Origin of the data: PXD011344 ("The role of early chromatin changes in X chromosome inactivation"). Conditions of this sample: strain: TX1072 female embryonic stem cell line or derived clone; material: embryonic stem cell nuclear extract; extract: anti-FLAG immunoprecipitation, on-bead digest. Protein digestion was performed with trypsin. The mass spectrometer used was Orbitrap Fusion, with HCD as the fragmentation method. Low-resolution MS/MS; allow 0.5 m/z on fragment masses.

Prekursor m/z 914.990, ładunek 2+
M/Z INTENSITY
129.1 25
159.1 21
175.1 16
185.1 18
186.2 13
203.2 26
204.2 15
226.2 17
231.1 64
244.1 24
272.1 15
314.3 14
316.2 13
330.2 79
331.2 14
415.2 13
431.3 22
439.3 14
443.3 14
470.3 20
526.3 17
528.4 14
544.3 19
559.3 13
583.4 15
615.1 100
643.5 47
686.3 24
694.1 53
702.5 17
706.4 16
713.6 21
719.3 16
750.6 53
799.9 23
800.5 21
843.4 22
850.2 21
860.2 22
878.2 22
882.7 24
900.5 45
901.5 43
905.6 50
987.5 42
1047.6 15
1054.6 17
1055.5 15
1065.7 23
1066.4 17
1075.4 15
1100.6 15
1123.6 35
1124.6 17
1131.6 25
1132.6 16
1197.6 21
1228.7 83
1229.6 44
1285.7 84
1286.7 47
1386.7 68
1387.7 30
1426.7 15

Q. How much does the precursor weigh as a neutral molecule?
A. Using (m/z − 1.00728) × 2, the mass is 1827.965 Da.

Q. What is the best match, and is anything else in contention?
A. MVVITGPPEAQFKAQGR
Confidence: firm
Other possibilities: none in contention

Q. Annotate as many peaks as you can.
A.
y1	175.1
a2	203.2
b2	231.1
b3	330.2
a4	415.2
y4	431.3
b4	443.3
b5-H2O	526.3
b5	544.3
y5	559.3
b6-H2O	583.4
y11 2+	615.1
y12 2+	643.5
y13 2+	694.1
y6	706.4
y14 2+	750.6
y15 2+ or b15 2+	799.9
y8	905.6
b11	1123.6
b11 iso1	1124.6
y10	1131.6
y10 iso1	1132.6
y11	1228.7
y11 iso1	1229.6
y12	1285.7
y12 iso1	1286.7
y13	1386.7
y13 iso1	1387.7